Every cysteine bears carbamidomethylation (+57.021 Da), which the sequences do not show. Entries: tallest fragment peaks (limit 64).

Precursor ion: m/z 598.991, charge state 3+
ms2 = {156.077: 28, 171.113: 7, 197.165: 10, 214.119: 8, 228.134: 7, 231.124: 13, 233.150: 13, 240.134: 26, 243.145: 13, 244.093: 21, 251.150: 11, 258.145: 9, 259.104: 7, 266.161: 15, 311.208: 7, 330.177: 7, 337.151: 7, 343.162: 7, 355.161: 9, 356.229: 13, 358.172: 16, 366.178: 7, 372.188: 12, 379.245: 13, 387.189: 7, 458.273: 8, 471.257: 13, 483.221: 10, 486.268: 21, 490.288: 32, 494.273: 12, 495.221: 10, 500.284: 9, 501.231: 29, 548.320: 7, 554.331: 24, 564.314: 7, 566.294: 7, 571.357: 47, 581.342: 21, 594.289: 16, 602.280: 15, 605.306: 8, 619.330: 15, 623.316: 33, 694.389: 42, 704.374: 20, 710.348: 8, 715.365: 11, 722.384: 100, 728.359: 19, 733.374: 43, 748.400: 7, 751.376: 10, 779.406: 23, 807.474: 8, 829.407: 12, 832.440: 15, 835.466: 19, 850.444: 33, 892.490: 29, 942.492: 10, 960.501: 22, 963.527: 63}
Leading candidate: KHLDEVIGAVNEKETL (prob. 99%)
Molecular formula: C78H131N21O27
Calculated mass: 1793.9523 Da
Backbone bonds with an ion: 12 of 15
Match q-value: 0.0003
Source protein: Pumilio domain-containing protein 12 (puf-12, Q09622)
Residues: 419-434
Assignments: 171.113 internal IG, 214.119 internal VN, 228.134 internal GAV, 233.150 y2, 240.134 internal EK-H2O, 244.093 internal NE, 251.150 internal HL, 258.145 internal EK, 266.161 b2, 343.162 internal VNE, 366.178 internal HLD, 372.188 internal NEK, 379.245 b3, 387.189 internal EKE, 471.257 internal VNEK, 490.288 y4, 494.273 b4, 495.221 internal HLDE, 501.231 internal NEKE, 605.306 b5-H2O, 619.330 y5, 623.316 b5, 694.389 a6, 704.374 b6-H2O, 715.365 y6-H2O, 722.384 b6, 733.374 y6, 807.474 a7, 832.440 y7, 835.466 b7, 892.490 b8, 942.492 y9-H2O, 960.501 y9, 963.527 b9

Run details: Species: Caenorhabditis elegans. The protein sample was treated with chymotrypsin for digestion.